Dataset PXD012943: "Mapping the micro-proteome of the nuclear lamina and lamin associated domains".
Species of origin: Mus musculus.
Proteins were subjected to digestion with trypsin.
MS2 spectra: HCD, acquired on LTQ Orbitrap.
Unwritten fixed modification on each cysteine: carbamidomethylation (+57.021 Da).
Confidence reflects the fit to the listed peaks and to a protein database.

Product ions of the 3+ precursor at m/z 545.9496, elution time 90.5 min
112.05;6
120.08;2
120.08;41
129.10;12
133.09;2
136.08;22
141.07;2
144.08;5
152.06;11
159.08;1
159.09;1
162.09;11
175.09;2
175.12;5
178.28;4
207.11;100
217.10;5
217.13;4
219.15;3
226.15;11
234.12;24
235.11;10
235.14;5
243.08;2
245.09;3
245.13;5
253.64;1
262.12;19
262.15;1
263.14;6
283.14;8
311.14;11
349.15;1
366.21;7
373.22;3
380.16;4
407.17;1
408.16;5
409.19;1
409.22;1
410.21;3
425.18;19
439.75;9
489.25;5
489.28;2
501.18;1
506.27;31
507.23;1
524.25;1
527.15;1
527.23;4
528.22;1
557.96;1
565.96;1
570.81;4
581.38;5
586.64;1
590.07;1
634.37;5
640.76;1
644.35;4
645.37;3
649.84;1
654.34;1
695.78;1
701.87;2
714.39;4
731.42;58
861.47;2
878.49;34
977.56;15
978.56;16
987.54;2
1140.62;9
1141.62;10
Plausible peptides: {"SFNFYVFPKPFSR": "99%"}
Mods: none | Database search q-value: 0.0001 | From protein: Poly(A)-specific ribonuclease PARN (Parn, Q8VDG3) | Protein positions: 87-99 | Organism: Mus musculus
What each peak is:
imm(F): 120.08
imm(Y): 136.08
y1: 175.12
a2: 207.11
b2-18: 217.10
int(FP-28): 217.13
int(PK): 226.15
int(FN-28): 234.12
b2: 235.11
int(YV-28): 235.14
int(FP): 245.13
y4^2: 253.64
int(FN): 262.12
y2: 262.15
int(YV): 263.14
int(FY-28): 283.14
int(FY): 311.14
b3: 349.15
y6^2: 366.21
int(FPK): 373.22
int(FNF): 409.19
y3: 409.22
int(FYV): 410.21
int(NFY): 425.18
y7^2: 439.75
y4-17: 489.25
y8^2: 489.28
y4: 506.27
int(NFYV): 524.25
y9^2: 570.81
y5: 634.37
y10^2: 644.35
y6-17: 714.39
y6: 731.42
y7-17: 861.47
y7: 878.49
y8: 977.56
y8 iso1: 978.56
y9: 1140.62
y9 iso1: 1141.62